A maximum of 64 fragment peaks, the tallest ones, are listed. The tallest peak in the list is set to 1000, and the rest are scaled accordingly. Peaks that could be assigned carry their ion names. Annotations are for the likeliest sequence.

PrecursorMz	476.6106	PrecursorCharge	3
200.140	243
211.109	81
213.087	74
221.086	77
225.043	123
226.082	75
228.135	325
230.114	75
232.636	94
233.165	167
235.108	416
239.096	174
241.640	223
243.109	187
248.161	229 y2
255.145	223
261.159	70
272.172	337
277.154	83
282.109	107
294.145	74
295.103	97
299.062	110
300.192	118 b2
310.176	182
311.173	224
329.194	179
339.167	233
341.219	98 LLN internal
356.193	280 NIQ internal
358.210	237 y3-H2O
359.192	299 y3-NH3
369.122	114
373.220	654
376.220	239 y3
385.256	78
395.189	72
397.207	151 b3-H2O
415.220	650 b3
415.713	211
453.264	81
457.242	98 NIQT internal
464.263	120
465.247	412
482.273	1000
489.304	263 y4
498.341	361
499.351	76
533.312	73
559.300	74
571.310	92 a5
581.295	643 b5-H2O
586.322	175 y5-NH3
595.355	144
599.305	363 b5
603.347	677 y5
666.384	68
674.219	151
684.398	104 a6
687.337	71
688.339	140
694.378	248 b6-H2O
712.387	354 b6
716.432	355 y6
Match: K[Carboxymethyl]LDPSLLNIQTK, 70%

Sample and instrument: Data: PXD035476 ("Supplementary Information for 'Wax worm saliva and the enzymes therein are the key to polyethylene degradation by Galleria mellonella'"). The specimen is from Galleria mellonella. The sample: material: saliva; time: larva; medium: beeswax. Enzymatic digestion was performed using trypsin. Instrument: Q Exactive HF.